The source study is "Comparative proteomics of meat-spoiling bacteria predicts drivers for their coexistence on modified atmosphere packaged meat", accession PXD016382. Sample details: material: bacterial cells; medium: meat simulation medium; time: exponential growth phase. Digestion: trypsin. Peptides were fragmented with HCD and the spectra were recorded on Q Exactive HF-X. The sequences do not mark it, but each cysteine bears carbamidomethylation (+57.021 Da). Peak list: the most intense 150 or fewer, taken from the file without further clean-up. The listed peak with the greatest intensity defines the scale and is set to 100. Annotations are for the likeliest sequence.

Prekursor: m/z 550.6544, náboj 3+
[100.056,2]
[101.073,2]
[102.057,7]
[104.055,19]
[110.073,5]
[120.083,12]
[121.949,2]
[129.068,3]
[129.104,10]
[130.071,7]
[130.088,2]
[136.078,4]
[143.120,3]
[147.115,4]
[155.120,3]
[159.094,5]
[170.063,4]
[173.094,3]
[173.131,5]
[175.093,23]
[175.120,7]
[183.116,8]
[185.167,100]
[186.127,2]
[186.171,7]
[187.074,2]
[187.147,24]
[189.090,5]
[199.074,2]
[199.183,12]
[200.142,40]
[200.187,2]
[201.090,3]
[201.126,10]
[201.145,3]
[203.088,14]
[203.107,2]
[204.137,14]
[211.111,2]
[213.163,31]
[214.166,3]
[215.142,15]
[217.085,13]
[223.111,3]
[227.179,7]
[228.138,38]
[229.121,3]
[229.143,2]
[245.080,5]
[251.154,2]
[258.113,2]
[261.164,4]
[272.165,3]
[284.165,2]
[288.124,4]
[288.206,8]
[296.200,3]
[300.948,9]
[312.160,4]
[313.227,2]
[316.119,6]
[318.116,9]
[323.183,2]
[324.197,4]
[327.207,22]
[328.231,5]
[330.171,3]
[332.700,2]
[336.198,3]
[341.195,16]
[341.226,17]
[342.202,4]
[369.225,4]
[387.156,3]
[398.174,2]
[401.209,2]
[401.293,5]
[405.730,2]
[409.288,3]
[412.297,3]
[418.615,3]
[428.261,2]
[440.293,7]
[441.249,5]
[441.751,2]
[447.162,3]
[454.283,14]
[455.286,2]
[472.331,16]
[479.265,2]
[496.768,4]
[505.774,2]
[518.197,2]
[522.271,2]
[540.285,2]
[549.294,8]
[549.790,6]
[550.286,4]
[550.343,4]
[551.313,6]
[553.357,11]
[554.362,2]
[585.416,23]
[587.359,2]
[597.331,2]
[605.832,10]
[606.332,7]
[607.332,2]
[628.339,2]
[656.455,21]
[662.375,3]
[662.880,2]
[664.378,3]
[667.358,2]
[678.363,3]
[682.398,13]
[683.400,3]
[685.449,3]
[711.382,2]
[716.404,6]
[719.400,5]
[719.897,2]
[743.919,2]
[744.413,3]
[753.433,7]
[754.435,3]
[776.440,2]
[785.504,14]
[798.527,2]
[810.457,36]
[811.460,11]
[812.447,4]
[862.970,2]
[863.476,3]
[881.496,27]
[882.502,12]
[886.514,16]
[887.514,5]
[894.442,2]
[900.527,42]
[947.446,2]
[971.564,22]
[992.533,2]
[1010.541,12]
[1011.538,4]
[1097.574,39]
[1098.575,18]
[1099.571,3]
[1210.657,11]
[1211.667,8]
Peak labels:
y1	147.115
y2	204.137
y3	341.195
y4	454.283
y5	553.357
y6	682.398
y7	753.433
y8	810.457
y8++	405.730
y9	881.496
y9++	441.249
y10	1010.541
y10++	505.774
y11	1097.574
y12	1210.657
y12++	605.832
y13++	662.375
y14++	719.400
b2	213.163
b3	327.207
b4	440.293
y1-H2O	129.104
y1-NH3	130.088
y2-H2O	186.127
y6-H2O++	332.700
y10-H2O	992.533
y10-H2O++	496.768
y11-H2O++	540.285
a2	185.167
a4	412.297
internal EAG	258.113
internal SEA	288.124
internal LSE-H2O	312.160
internal LSE	330.171
internal INL	341.226
internal LSEA	401.209
internal EVIH	479.265
imm. E	102.057
imm. H	110.073
a2 iso1	186.171
b2 iso1	214.166
y9++ iso1	441.751
y4 iso1	455.286
y5 iso1	554.362
y12++ iso1	606.332
y13++ iso1	662.880
y6 iso1	683.400
y14++ iso1	719.897
y7 iso1	754.435
y8 iso1	811.460
y9 iso1	882.502
y10 iso1	1011.538
y11 iso1	1098.575
y11 iso2	1099.571
y12 iso1	1211.667
Candidate: VINLLSEAGAEVIHGK
Confidence in the match: firm
Chemical formula: C73H124N20O23 | Monoisotopic mass: 1648.9148 Da | Precursor mass error: +16.1 ppm | Share of listed intensity explained: 46% | Order not fixed by the main ion series: V1-I2
Probable second peptide in the scan: TIGIELADLR [z=2] - y1 175.120, b2 215.142, b3 272.165, y2 288.206, y5 587.359, y6 716.404, y8 886.514